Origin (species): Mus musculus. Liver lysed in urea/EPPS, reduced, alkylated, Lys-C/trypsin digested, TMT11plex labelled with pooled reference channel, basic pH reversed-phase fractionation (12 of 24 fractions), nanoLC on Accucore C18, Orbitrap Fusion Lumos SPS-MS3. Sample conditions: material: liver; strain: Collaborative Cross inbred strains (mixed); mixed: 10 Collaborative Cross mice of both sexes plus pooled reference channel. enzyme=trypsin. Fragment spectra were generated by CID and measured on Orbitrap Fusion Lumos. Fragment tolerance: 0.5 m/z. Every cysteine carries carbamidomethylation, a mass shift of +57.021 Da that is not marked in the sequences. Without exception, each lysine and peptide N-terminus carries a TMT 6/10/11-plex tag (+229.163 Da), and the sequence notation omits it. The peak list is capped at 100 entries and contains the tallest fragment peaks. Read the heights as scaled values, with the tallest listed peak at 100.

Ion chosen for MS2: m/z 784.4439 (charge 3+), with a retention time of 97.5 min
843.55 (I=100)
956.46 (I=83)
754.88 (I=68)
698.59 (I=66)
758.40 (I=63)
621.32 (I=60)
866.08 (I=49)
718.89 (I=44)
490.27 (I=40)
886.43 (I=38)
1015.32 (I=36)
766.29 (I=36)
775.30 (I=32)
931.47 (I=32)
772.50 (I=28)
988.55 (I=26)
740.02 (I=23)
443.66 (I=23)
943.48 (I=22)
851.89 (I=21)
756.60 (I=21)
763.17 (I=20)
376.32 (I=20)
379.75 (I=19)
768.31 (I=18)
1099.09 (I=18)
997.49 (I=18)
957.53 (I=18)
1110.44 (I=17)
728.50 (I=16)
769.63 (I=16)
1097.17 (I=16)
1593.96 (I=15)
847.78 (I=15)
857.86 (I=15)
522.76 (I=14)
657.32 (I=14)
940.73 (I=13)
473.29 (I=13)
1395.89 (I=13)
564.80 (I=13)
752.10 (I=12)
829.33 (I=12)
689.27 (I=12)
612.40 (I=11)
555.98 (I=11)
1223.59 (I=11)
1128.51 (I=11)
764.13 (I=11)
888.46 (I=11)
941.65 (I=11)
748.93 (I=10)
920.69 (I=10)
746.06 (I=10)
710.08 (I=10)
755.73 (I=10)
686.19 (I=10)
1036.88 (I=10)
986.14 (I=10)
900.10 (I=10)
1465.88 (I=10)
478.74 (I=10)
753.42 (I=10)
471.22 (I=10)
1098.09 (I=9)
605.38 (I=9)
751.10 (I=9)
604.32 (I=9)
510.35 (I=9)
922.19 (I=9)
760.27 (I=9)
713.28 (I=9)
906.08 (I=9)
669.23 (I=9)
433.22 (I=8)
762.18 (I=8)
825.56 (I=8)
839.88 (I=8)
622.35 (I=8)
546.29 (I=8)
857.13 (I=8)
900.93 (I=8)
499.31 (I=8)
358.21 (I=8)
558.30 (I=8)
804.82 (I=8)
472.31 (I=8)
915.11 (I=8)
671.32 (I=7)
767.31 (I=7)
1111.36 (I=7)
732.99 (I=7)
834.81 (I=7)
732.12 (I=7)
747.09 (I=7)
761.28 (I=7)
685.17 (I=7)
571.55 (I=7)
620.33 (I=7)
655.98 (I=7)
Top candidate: QISVADLPGLIEGAHMNK
ID confidence: 99%
Alternative assignments: none in contention
Elemental formula: C98[13C]8H177N25[15N]2O30S
Monoisotopic mass: 2350.3084 Da
Intensity explained: 55%
Bond coverage: 15 of 17
Source protein: GTP-binding protein 10 (Gtpbp10, Q8K013)
Species: Mus musculus
Precursor neutral mass: 2350.310 Da
Stretches of unproven order: Q1-I2, P8-G9
Peak labels:
ion	m/z
b6	843.55
b7	956.46
y12++	754.88
y11++	698.59
y4	758.40
y3	621.32
b15++	866.08
y2	490.27
y6	886.43
y7	1015.32
b16++	931.47
b17++ or y17-H2O++	988.55
y6++	443.66
y1	376.32
y4++	379.75
y17++ or y7-H2O	997.49
b7 isotope	957.53
b5	728.50
b14	1593.96
y14++	847.78
b4	657.32
y2-NH3	473.29
y8++	564.80
y5	829.33
b10++ or y9-H2O++	612.40
b9++	555.98
b10 or y9-H2O	1223.59
y8	1128.51
y12-H2O++	746.06
b12	1465.88
b2	471.22
y3-NH3	604.32
b13++	762.18
y3 isotope	622.35
b15-H2O++	857.13
b3	558.30